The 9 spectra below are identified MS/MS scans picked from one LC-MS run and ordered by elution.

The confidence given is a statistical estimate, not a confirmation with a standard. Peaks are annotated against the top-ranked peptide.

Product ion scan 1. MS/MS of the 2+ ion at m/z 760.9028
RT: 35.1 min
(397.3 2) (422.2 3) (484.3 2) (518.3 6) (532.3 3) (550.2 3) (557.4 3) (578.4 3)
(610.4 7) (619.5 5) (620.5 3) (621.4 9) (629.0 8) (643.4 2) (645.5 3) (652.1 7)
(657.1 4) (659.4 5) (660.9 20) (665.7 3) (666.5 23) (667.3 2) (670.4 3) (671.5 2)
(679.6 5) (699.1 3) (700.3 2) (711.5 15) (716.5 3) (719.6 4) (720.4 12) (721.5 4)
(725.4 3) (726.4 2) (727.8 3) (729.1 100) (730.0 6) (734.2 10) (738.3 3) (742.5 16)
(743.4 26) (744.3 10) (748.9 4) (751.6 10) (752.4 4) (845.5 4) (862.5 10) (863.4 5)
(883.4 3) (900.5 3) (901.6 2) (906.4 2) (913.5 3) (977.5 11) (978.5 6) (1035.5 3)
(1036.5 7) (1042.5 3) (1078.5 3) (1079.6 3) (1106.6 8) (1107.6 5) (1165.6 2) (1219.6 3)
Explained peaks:
b4-H2O	397.3
y3	422.2
y4-H2O	532.3
y5	621.4
b6	659.4
y11++	660.9
y12++	711.5
y7-NH3	845.5
y7	862.5
y7 13C	863.4
b8-NH3	883.4
b8	900.5
y8	977.5
y8 13C	978.5
y9	1106.6
y9 13C	1107.6
y10	1219.6
Rank 1: VTTLEDQLAQM[Oxidation]KK
ID confidence: confident
Formula: C64H113N17O23S
Stretches of unproven order: Q7-L8, A9-Q10, M11-K13

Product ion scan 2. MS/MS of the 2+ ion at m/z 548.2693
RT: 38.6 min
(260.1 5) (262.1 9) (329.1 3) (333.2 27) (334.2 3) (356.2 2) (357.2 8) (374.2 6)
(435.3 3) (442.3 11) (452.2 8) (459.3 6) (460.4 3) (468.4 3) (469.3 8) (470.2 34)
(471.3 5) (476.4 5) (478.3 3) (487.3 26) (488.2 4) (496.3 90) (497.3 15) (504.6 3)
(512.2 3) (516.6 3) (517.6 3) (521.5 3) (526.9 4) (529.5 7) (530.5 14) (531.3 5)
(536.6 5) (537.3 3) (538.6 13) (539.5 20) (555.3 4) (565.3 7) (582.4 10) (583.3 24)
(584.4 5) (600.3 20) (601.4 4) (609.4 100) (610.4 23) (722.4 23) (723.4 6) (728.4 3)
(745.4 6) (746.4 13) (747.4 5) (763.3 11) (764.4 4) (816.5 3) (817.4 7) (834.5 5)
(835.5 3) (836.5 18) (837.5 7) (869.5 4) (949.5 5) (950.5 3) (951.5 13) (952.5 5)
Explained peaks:
b3	260.1
y2	262.1
y3	333.2
b4-H2O	356.2
b4-NH3	357.2
b4	374.2
b5-NH3	470.2
b5-NH3 13C	471.3
y4-H2O	478.3
b5	487.3
b5 13C	488.2
y4	496.3
y4 13C	497.3
p-H2O++	539.5
b6-H2O	582.4
b6-NH3	583.3
b6-NH3 13C	584.4
b6	600.3
b6 13C	601.4
y5	609.4
y5 13C	610.4
y6	722.4
y6 13C	723.4
b7-H2O	745.4
b7-NH3	746.4
b7-NH3 13C	747.4
b7	763.3
b7 13C	764.4
b8-H2O	816.5
b8-NH3	817.4
b8	834.5
b8 13C	835.5
y7	836.5
y7 13C	837.5
b9	949.5
b9 13C	950.5
y8	951.5
y8 13C	952.5
Rank 1: SGDNLLYADK
ID confidence: confident
Formula: C47H74N12O18
Stretches of unproven order: S1-G2

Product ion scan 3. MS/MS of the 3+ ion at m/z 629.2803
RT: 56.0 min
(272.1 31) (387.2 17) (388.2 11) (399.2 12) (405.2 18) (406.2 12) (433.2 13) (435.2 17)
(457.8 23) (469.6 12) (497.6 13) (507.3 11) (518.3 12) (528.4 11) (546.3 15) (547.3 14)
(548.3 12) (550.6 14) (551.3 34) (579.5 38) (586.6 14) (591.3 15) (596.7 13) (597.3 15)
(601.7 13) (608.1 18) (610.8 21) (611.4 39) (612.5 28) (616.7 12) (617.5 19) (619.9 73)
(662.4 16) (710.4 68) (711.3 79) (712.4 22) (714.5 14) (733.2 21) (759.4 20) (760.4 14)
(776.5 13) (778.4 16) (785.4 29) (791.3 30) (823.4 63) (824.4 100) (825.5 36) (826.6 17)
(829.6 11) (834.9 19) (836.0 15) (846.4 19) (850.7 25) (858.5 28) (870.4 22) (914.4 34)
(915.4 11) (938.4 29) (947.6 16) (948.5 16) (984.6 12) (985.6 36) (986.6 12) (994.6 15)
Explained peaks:
y8++	469.6
y9++	551.3
y5	591.3
y6	662.4
b13++	778.4
b7	785.4
y7	791.3
b14++ or y14-H2O++	834.9
b15++ or y15-H2O++	870.4
y8	938.4
Rank 1: QAEEQQAYM[Oxidation]EAMELAK
ID confidence: probable
Formula: C78H124N20O30S2
Stretches of unproven order: Q1-A7, M12-E13, L14-K16

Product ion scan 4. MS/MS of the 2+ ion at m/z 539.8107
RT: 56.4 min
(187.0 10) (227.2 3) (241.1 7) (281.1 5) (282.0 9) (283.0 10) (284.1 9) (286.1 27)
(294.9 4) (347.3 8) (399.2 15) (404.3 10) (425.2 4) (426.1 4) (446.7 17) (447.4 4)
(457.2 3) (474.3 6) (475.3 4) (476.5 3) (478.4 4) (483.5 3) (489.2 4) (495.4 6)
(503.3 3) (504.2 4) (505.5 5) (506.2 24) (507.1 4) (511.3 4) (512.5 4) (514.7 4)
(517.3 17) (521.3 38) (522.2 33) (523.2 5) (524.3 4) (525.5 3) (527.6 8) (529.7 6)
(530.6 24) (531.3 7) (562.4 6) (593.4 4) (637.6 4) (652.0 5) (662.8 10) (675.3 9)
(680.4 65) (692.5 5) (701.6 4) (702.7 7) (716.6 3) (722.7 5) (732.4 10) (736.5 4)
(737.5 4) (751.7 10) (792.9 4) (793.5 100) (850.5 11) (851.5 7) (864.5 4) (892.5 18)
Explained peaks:
b2	187.0
b3	286.1
y3	347.3
b4	399.2
y4	404.3
y8++	446.7
y5	517.3
b5	562.4
b6	675.3
y6	680.4
b7	732.4
y7	793.5
y8	892.5
Rank 1: DAVIYIGSIK
ID confidence: confident
Formula: C50H83N11O15
Stretches of unproven order: D1-A2, S8-K10

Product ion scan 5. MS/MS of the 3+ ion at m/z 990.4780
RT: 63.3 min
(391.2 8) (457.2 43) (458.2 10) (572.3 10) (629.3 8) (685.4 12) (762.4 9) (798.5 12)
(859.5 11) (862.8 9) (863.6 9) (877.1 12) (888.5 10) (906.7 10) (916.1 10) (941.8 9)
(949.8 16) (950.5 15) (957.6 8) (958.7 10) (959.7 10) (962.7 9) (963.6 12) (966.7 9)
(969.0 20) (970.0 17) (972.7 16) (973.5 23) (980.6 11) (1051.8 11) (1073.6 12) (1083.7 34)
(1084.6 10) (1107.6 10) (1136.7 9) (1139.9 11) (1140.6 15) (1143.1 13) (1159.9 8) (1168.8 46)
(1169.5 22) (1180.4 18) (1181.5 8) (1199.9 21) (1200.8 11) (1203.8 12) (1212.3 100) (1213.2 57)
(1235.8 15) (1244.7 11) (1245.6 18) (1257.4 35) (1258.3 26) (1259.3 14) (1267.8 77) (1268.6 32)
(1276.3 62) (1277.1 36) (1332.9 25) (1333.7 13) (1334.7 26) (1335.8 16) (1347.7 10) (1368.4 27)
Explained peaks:
y4	457.2
y4 13C	458.2
y5	572.3
y6	685.4
y7	798.5
y15++	859.5
b16++	862.8
y16++	916.1
y17-H2O++	957.6
y17++	966.7
y9	1073.6
y19++	1083.7
b21++	1143.1
y21++	1168.8
b22++	1199.9
y22++	1212.3
y11	1245.6
b23++	1257.4
y23++	1276.3
y24++	1332.9
y25++	1368.4
Rank 1: YAAIQSGIM[Oxidation]STIHAYTGDQM[Oxidation]ILDGPQR
ID confidence: confident
Formula: C127H201N35O43S2
Stretches of unproven order: Y1-A2, G7-I8, M9-S10, H13-T16, G17-D18, Q19-M20, G24-R27

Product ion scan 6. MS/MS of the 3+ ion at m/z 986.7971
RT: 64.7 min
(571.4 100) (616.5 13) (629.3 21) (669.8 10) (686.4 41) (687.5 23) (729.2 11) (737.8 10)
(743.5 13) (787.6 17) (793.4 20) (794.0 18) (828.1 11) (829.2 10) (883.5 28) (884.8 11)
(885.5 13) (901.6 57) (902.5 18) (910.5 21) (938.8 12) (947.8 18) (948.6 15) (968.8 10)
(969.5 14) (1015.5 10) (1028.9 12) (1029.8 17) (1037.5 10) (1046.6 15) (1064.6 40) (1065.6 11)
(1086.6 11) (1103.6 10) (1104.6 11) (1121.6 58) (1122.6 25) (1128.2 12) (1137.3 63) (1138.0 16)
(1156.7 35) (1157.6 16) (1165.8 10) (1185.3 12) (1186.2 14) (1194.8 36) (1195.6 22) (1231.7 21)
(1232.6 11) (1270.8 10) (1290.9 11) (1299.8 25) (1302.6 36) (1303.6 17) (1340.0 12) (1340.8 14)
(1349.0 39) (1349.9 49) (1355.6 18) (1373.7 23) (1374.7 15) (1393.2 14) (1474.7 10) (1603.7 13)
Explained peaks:
y5	571.4
b6	629.3
y6	686.4
b15++	737.8
y7	787.6
y14++ or b16-H2O++	793.4
y8-H2O	883.5
b9	885.5
y8	901.6
y8 13C	902.5
b18-H2O++	910.5
b20++	1029.8
y19++	1037.5
y9-H2O	1046.6
y9	1064.6
y9 13C	1065.6
b21++	1086.6
y10-H2O	1103.6
y10-NH3	1104.6
y10	1121.6
y10 13C	1122.6
b22-H2O++	1128.2
b22++	1137.3
y22-H2O++	1156.7
y22++	1165.8
b23++	1194.8
b12	1231.7
b12 13C	1232.6
b25++	1299.8
b13	1302.6
b13 13C	1303.6
b26++	1349.0
y12	1355.6
b14	1373.7
b14 13C	1374.7
b15	1474.7
b16	1603.7
Rank 1: VTAEEVNAAM[Oxidation]QAAATESFGYNTDPIVSR
ID confidence: confident
Formula: C125H196N34O47S
Stretches of unproven order: V1-V6, N7-A9, M10-A12, S17-F18, P24-I25, S27-R28

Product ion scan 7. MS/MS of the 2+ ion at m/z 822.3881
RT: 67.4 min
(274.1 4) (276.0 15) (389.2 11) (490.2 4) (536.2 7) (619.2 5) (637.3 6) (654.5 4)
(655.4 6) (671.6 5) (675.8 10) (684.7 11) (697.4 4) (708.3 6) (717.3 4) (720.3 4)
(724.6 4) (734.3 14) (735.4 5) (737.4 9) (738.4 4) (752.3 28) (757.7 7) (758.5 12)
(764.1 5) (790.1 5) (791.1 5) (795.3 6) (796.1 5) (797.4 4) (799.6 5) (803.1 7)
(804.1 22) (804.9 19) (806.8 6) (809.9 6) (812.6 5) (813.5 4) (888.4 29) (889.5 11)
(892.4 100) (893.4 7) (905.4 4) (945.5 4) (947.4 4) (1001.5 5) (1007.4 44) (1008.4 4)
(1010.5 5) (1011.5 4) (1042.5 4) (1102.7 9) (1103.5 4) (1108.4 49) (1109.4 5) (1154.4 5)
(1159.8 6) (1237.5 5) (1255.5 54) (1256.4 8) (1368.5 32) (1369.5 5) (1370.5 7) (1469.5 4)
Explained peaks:
y2	274.1
b2	276.0
y3 or b3	389.2
y4	490.2
b4	536.2
b5-H2O	619.2
b5	637.3
y12-H2O++	675.8
y12++	684.7
y6	708.3
b6-H2O	734.3
b6	752.3
y7	795.3
y8	892.4
y8 13C	893.4
y9	1007.4
y9 13C	1008.4
y10	1108.4
y10 13C	1109.4
b10	1154.4
y11	1255.5
y11 13C	1256.4
y12	1368.5
y12 13C	1369.5
b12	1370.5
b13	1469.5
Rank 1: FQIFTDPSSMTDVR
ID confidence: confident
Formula: C72H110N18O24S
Stretches of unproven order: F1-Q2, S9-M10, T11-D12

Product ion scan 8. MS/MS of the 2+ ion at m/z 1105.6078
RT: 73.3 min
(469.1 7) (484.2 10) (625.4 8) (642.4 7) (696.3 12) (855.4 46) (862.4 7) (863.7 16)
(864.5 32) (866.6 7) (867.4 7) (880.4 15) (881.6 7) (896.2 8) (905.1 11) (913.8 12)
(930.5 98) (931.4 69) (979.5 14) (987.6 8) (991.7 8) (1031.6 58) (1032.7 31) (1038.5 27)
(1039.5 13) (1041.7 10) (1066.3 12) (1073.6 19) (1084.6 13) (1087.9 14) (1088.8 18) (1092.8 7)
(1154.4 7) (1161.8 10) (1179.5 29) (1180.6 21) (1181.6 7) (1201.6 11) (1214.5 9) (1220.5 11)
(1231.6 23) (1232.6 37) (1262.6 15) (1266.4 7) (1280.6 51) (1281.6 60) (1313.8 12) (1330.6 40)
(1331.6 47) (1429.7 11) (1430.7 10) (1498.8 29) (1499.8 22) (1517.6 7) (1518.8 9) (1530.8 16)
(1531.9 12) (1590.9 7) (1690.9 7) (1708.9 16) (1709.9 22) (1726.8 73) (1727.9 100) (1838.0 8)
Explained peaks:
b5	484.2
b9-H2O	862.4
b9	880.4
b9 13C	881.6
y8	930.5
y8 13C	931.4
b10	979.5
y9	1031.6
y9 13C	1032.7
b12	1179.5
b12 13C	1180.6
y11-NH3	1214.5
y11	1231.6
b13-H2O	1262.6
b13	1280.6
y12	1330.6
y13	1429.7
y13 13C	1430.7
y14	1530.8
y14 13C	1531.9
b16	1590.9
y16-H2O	1708.9
y16-NH3	1709.9
y16	1726.8
Rank 1: DGVLVPVTVVEATPNVVM[Oxidation]QVK
ID confidence: probable
Formula: C98H168N24O31S
Stretches of unproven order: D1-V5, P6-V7, E11-A12, P14-V16, V17-K21

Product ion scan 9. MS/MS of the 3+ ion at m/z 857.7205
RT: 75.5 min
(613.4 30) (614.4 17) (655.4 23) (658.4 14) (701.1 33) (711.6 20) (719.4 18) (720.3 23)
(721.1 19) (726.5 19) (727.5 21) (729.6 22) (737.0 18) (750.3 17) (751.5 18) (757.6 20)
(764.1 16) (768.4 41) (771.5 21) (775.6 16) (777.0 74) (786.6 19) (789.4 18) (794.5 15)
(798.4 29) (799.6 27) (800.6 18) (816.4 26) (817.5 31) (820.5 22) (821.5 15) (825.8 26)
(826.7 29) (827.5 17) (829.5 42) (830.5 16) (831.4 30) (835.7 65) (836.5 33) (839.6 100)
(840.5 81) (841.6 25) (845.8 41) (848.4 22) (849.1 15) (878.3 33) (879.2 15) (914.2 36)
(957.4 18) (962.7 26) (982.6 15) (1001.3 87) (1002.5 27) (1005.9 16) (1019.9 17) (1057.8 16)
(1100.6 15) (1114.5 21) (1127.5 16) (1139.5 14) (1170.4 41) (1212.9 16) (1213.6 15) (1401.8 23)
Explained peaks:
b15++	729.6
b16-H2O++	777.0
b9-H2O	798.4
b9	816.4
b17++	829.5
y15++	878.3
y7	914.2
y17++	957.4
y8	1001.3
y8 13C	1002.5
y9	1114.5
b22++	1139.5
b13	1170.4
b23++	1212.9
y11	1401.8
Rank 1: NGTNGVDGTPGTVWTISDDGFWM[Oxidation]K
ID confidence: probable
Formula: C112H163N29O39S
Stretches of unproven order: N1-D7, G8-T9, P10-V13, W14-T15, D18-W22

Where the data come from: Protein digestion was performed with trypsin. Which instrument and fragmentation? LTQ Orbitrap Velos and CID. Expect fragment mass errors of up to 0.5 m/z.